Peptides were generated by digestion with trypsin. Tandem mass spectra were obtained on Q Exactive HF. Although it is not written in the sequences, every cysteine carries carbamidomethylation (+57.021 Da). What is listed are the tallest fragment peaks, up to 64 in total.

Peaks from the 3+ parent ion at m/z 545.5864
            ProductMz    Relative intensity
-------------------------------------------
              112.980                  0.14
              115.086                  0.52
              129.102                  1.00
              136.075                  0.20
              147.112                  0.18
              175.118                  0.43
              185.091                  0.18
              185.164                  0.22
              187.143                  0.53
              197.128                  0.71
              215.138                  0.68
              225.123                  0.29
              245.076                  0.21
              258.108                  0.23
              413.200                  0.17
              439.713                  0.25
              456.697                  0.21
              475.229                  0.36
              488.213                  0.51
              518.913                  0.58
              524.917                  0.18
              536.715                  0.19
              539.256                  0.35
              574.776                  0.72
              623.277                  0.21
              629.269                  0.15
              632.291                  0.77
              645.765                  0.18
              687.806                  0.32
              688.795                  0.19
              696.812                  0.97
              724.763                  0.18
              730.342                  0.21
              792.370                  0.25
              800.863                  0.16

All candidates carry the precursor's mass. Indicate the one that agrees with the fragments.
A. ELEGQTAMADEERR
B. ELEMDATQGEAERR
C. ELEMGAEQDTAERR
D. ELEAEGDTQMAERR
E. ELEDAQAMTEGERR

E, i.e. ELEDAQAMTEGERR. b and y ion matches: 3 for A, 3 for B, 3 for C, 4 for D and 7 for E.

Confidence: 99%
What each peak is: y1+ at 175.118 | a2+ at 215.138 | b2-H2O+ at 225.123 | int. ED at 245.076 | y7++ at 439.713 | y8++ at 475.229 | y9++ at 539.256 | y10++ at 574.776 | y11++ at 632.291 | y12-H2O++ at 687.806 | y12++ at 696.812 | y6-NH3+ at 730.342